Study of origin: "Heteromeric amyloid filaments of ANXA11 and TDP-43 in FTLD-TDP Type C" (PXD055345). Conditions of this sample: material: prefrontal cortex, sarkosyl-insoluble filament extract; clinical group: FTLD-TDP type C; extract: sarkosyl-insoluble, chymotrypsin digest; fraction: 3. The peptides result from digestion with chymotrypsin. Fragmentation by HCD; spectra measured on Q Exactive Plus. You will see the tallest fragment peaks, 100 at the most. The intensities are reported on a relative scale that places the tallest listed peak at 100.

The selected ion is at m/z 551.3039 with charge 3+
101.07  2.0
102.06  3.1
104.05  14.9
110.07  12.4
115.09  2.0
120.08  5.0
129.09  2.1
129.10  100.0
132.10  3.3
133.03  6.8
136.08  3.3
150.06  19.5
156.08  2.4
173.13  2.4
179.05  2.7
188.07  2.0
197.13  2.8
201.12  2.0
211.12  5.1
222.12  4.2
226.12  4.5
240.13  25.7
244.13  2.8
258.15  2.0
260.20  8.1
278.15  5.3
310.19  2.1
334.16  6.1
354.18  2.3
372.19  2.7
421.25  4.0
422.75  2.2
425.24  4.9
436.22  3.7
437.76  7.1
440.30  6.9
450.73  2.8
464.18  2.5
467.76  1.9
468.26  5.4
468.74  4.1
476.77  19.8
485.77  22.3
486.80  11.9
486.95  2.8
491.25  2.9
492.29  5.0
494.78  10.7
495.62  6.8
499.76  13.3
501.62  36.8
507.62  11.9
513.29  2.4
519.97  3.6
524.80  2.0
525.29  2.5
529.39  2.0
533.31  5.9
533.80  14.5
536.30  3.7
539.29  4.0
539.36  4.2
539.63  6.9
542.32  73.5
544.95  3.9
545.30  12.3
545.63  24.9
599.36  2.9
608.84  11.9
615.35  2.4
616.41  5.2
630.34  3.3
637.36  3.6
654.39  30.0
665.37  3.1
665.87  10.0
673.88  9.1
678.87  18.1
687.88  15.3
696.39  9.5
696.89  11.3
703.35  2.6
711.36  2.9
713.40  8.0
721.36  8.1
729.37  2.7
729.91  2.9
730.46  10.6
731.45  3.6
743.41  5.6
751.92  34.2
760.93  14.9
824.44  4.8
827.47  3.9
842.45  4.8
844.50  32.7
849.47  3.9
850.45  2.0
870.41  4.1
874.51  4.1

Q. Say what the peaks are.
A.
y1 +M	150.06
y2 +K	278.15
y4 +GT	436.22
y6²⁺ +RD	354.18
y7 +Y	870.41
y8²⁺ +K	499.76
b4	440.30
b6 +VD	654.39
b10²⁺	608.84
b11²⁺ +G	637.36
b12²⁺ +T	687.88
b13²⁺ +K	751.92
b2-NH3	211.12
b3-NH3	310.19
b12-H2O²⁺	678.87
b13-NH3²⁺	743.41
parent-H2O³⁺	545.30
parent-NH3³⁺	545.63
immonium M	104.05
immonium Y	136.08

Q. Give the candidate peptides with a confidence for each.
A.
1) ARVIVDKYRDGTKM (confidence 99%)